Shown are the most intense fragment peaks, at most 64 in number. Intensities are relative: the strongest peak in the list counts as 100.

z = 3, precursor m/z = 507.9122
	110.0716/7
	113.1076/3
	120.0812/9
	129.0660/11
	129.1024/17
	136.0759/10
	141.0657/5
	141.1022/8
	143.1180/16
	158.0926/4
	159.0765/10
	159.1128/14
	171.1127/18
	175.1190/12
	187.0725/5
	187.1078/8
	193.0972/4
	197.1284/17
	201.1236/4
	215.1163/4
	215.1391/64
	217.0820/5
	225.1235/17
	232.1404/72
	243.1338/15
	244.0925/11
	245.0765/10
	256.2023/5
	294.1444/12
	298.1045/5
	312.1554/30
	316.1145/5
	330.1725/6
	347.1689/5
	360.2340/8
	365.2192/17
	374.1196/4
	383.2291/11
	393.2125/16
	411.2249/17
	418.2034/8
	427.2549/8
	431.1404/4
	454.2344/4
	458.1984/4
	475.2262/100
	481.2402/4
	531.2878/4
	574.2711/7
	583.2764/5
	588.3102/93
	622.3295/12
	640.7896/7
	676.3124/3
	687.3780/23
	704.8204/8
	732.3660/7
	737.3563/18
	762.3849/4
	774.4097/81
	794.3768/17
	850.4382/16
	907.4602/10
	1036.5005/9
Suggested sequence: IGADEEID(cam)DFKGR
Probability correct: 60%
Alternative assignments: IGADEE(cam)IDDFKGR 15%
Annotation (top candidate):
- 175.1190: y1 +R
- 232.1404: y2 +G
- 360.2340: y3 +K
- 622.3295: y5 +DF
- 794.3768: y6 +D(cam)
- 907.4602: y7 +I
- 454.2344: y7^2
- 1036.5005: y8 +E
- 583.2764: y9^2 +E
- 640.7896: y10^2 +D
- 676.3124: y11^2 +A
- 704.8204: y12^2 +G
- 171.1127: b2 +IG
- 158.0926: y1-NH3
- 215.1163: y2-NH3
- 574.2711: y9-H2O^2
- 143.1180: a2
- 244.0925: int(GAD)
- 298.1045: int(ADE-H2O)
- 316.1145: int(ADE)
- 374.1196: int(DEE)
- 120.0812: immonium F

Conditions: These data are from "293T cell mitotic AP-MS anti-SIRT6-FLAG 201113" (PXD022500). Sample species: Homo sapiens. Experimental condition: strain: HEK293T; material: cells; treatment: paclitaxel (mitotic arrest); time: mitosis; medium: DMEM with 10% fetal bovine serum; extract: anti-FLAG immunoprecipitation, in-gel digest. Digested with trypsin. Instrument: Q Exactive HF, HCD.